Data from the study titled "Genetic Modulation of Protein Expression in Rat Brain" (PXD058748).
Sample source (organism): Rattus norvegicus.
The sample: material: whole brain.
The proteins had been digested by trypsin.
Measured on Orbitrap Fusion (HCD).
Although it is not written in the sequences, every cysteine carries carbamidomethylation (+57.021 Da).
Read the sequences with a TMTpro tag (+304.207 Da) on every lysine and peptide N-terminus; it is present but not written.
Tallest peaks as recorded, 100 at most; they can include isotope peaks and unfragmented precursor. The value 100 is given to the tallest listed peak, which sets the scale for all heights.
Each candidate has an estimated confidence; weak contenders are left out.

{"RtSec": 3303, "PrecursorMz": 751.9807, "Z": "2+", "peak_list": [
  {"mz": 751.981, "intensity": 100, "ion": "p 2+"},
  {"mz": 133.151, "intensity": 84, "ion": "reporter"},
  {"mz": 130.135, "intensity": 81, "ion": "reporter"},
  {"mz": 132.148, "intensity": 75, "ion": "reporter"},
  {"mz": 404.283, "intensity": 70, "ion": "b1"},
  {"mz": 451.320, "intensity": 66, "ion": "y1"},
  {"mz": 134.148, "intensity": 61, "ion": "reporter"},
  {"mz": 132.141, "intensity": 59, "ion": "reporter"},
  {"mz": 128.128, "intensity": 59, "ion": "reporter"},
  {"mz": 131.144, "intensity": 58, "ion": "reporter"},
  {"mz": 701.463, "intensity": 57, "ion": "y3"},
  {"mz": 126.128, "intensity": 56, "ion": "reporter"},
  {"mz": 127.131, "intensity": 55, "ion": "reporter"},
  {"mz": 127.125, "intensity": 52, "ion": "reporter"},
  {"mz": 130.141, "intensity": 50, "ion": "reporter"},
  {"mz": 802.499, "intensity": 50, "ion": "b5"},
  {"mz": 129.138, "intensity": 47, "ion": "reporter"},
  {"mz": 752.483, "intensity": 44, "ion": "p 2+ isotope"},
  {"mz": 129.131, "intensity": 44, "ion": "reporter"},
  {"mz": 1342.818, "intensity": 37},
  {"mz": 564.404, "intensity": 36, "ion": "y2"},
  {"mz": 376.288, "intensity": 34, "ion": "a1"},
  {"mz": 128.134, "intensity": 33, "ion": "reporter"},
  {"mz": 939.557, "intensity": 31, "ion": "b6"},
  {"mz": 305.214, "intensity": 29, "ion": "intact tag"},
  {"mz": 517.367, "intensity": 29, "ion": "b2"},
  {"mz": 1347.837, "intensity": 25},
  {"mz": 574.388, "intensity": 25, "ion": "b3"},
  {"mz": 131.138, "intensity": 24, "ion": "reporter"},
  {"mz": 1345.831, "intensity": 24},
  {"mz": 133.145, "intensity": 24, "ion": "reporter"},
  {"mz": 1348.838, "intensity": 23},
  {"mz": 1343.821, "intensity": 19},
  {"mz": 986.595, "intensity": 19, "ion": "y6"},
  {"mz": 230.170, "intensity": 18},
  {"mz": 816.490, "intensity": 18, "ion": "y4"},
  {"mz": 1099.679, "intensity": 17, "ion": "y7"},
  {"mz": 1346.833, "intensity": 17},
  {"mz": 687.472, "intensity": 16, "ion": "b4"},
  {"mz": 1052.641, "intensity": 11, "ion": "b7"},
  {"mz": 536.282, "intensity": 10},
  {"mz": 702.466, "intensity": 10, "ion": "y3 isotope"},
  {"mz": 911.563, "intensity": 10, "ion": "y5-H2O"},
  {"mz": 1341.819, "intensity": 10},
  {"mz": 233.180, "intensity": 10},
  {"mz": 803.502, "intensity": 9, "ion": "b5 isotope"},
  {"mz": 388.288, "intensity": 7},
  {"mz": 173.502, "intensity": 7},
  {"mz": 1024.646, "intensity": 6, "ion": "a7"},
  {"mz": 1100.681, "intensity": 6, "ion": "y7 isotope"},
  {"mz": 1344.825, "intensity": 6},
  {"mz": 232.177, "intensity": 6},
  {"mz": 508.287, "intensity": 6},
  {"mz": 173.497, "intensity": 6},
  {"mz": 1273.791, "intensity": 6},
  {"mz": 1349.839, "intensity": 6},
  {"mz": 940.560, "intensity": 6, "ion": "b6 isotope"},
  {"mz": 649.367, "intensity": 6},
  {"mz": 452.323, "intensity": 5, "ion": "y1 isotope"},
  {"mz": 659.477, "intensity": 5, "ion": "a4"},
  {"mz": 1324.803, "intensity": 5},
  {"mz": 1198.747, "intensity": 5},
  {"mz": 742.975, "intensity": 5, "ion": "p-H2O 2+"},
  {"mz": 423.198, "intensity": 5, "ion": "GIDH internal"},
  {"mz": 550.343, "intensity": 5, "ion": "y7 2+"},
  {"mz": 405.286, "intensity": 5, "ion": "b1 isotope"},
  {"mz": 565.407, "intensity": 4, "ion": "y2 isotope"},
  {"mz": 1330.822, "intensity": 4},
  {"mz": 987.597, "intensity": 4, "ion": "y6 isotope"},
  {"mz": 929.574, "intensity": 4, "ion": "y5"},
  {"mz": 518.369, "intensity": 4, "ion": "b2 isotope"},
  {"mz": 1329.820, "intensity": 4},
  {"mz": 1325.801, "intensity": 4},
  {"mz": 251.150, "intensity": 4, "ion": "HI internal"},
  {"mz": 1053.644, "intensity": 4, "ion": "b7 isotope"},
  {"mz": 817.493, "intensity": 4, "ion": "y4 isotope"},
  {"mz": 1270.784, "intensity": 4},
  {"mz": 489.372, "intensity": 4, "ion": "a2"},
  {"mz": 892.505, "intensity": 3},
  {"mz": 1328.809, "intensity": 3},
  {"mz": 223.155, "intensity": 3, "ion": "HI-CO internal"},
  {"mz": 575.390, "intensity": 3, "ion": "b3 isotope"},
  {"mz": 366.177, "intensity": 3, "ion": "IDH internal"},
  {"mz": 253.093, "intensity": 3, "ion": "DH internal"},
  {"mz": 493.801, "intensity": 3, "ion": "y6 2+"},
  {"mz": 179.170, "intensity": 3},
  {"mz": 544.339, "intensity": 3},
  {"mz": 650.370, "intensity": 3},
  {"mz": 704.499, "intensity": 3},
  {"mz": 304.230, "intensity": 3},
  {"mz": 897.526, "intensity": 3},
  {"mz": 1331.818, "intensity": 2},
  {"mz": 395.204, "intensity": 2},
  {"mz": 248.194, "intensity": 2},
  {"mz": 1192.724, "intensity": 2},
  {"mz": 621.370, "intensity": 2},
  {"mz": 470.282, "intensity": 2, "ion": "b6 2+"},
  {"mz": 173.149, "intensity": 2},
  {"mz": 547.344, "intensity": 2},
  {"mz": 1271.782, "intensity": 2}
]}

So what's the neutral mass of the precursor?
Mass (neutral) 1501.947 Da, computed as (m/z − 1.00728) × 2.

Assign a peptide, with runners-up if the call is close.
- VIGIDHIK (confidence 99%)

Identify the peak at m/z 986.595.
The ion y6 gives the peak at m/z 986.595; it corresponds to the last 6 residues (GIDHIK), charge 1+.

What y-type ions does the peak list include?
y1, y2, y3, y4, y5, y6 and y7.

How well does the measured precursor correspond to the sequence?
The calculated m/z comes out at 751.9811, for an error of -0.6 ppm.

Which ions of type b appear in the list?
b1, b2, b3, b4, b5, b6 and b7.